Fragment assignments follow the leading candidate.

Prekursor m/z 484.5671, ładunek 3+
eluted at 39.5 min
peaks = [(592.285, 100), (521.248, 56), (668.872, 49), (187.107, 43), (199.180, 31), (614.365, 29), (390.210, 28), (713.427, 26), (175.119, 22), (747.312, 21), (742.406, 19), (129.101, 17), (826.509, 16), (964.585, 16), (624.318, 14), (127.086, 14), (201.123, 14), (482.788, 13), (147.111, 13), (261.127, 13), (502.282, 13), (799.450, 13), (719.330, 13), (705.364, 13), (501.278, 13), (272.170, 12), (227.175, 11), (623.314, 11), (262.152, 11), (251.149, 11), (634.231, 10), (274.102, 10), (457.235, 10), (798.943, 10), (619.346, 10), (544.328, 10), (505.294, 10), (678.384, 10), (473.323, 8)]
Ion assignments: 175.119 is y1 | 261.127 is b2 | 262.152 is y2 | 390.210 is y3 | 521.248 is y4 | 592.285 is y5 | 634.231 is b5 | 705.364 is y6 | 719.330 is a6 | 747.312 is b6
Proposed peptide: LM(+15.99)EEDLLAMQSR
Estimated confidence: almost certain
Elemental formula: C59H102N16O22S2
Explained intensity: 38%
Bonds covered: 8 of 11
Protein: Spindle-defective protein 5 (spd-5, P91349)
Protein positions: 127-138
Taxon: Caenorhabditis elegans
Observed mass: 1450.679 Da

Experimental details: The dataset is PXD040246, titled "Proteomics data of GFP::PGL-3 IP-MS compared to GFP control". Sampled organism(s): Caenorhabditis elegans. Sample details: material: embryos; treatment: heat stress (26 °C); extract: GFP-Trap immunoprecipitation. The digest was prepared with trypsin. For these measurements the instrument was Orbitrap Exploris 480 and fragmentation was done by HCD.